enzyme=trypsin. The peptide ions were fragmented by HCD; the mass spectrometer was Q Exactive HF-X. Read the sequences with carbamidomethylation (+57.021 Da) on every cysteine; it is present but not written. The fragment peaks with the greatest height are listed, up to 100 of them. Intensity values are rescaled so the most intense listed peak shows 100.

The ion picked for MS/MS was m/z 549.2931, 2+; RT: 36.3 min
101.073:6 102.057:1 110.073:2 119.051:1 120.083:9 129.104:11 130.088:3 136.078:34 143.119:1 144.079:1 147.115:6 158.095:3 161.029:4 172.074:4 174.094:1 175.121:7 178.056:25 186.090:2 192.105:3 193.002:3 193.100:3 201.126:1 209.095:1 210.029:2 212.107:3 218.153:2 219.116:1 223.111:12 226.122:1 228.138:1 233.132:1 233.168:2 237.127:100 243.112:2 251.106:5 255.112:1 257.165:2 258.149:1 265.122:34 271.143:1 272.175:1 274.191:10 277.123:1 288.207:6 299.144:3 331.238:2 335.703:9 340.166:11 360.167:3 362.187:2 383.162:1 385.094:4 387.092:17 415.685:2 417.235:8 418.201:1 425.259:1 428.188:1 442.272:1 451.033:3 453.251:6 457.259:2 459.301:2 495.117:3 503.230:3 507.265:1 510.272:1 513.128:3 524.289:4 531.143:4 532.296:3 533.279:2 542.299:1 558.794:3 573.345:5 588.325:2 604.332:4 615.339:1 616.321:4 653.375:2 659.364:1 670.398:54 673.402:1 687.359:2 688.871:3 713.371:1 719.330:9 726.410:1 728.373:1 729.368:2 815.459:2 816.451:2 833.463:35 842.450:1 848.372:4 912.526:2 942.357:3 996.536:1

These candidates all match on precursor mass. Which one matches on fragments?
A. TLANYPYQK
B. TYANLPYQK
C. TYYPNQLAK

Select C (TYYPNQLAK). Count of matched b and y ions: 1 for A, 4 for B and 11 for C.

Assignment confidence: very high, 99%
Ions assigned: 101.073 is Imm-Q, 129.104 is y1-H2O, 130.088 is y1-NH3, 136.078 is Imm-Y, 147.115 is y1, 201.126 is y2-NH3, 212.107 is PN internal, 218.153 is y2, 237.127 is a2, 243.112 is NQ internal, 265.122 is b2, 331.238 is y3, 335.703 is y6++, 340.166 is PNQ internal, 417.235 is y7++, 428.188 is b3, 442.272 is y4-NH3, 453.251 is PNQL internal, 459.301 is y4, 503.230 is YPNQ internal, 524.289 is PNQLA internal, 573.345 is y5, 653.375 is y6-NH3, 670.398 is y6, 833.463 is y7, 996.536 is y8